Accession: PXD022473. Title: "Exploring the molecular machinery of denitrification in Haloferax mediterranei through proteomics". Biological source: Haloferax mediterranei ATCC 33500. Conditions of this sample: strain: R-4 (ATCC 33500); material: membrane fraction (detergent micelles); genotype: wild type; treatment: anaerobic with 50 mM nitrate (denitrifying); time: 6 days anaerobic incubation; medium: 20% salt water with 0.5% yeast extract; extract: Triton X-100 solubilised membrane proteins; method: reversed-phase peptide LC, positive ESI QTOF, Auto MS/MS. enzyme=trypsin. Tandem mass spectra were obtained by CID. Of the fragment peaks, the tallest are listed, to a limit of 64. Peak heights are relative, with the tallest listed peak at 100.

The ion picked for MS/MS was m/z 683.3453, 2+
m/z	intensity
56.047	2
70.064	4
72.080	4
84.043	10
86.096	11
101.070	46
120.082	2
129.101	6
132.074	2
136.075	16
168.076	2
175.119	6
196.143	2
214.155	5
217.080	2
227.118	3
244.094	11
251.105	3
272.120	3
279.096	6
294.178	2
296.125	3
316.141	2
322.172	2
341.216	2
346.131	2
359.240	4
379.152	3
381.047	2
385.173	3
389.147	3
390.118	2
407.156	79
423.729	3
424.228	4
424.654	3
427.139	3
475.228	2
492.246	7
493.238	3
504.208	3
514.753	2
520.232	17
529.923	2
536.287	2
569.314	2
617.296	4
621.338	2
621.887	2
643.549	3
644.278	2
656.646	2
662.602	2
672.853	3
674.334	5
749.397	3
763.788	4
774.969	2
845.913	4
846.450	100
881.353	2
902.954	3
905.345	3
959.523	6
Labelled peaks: 70.064 (immonium P) | 86.096 (immonium L/I) | 101.070 (immonium Q) | 120.082 (immonium F) | 136.075 (immonium Y) | 175.119 (y1) | 244.094 (internal DQ) | 251.105 (a2) | 279.096 (b2) | 359.240 (y3) | 389.147 (b3-H2O) | 407.156 (b3) | 423.729 (y8 2+) | 492.246 (a4) | 520.232 (b4) | 617.296 (b5) | 621.338 (y5) | 674.334 (precursor-H2O 2+) | 749.397 (y7) | 846.450 (y8) | 959.523 (y9)
Proposed sequence: YDQIPGAFDALR (very high, 99%)
Modified residues: none
Matched intensity: 73%
Backbone bonds with an ion: 7 of 11